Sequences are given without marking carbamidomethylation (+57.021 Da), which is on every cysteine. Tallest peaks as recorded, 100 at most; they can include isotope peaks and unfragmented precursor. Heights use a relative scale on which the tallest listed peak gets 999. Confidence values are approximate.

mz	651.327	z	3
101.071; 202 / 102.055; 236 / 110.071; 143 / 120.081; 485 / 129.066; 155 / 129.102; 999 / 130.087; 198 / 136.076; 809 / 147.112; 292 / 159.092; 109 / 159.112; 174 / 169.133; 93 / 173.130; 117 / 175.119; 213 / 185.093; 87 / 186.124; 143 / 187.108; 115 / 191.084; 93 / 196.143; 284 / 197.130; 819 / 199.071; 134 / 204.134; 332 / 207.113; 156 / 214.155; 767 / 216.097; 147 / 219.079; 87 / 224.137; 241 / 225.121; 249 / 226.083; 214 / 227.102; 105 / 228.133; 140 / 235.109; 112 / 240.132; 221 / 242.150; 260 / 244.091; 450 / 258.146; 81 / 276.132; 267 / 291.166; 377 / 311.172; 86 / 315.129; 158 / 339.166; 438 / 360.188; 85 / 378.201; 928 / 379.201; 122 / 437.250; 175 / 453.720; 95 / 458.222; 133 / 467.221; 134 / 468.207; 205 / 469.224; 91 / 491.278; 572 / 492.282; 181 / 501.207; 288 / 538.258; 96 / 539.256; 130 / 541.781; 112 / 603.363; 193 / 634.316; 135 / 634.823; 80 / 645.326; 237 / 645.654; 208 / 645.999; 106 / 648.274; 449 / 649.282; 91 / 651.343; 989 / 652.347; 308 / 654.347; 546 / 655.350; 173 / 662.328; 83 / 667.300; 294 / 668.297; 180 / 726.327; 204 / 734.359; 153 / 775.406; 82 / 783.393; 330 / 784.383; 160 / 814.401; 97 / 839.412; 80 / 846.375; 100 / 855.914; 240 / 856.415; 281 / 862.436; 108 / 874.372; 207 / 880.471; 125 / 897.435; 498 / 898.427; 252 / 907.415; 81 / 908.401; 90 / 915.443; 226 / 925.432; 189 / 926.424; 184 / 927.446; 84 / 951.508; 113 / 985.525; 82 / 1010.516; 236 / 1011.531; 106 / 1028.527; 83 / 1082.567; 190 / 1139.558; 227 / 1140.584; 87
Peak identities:
- 101.07: a1
- 102.06: immonium E
- 129.10: y1-H2O
- 130.09: y1-NH3
- 136.08: immonium Y
- 147.11: y1
- 186.12: y2-H2O
- 187.11: y2-NH3
- 204.13: y2
- 214.16: a2
- 216.10: internal NE-CO
- 224.14: b2-H2O
- 225.12: b2-NH3
- 226.08: internal NE-H2O
- 228.13: internal LN
- 242.15: b2
- 244.09: internal NE
- 258.15: internal EK
- 291.17: y3
- 315.13: internal NEA
- 339.17: b3-NH3
- 360.19: y4-H2O
- 378.20: y4
- 379.20: y4 M+1
- 458.22: internal EAEK
- 467.22: b4-H2O
- 468.21: b4-NH3
- 491.28: y5
- 492.28: y5 M+1
- 538.26: b5-H2O
- 539.26: b5-NH3
- 645.33: p-H2O 3+
- 654.35: y6
- 655.35: y6 M+1
- 667.30: b6-H2O
- 734.36: y13 2+
- 783.39: y7
- 855.91: y15 2+
- 856.42: y15 2+ M+1
- 897.44: y8
- 925.43: b8-NH3
- 1010.52: y9
- 1139.56: y10
Top candidate: QLNEAEKELNEYLSSGK
How sure: secure, 99%
Alternatives: none
Mods: none | Formula: C83H134N22O32 | Monoisotopic mass: 1950.9535 Da | Matched intensity: 56% | Cleavages seen: 12 of 16 | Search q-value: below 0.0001 | Neutral mass: 1950.959 Da | Residues whose order the peaks leave open: Q1-L2, N3-E4, A5-K7

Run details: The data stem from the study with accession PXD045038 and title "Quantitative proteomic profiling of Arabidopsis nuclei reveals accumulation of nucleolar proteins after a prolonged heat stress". Taxonomy: Arabidopsis thaliana. Experimental condition: strain: Col-0; material: seedling nuclei; time: 15-day-old seedlings; medium: MS medium with 1% sucrose; extract: nuclear protein extract. Protein digestion was performed with trypsin. Instrument = Q Exactive Plus.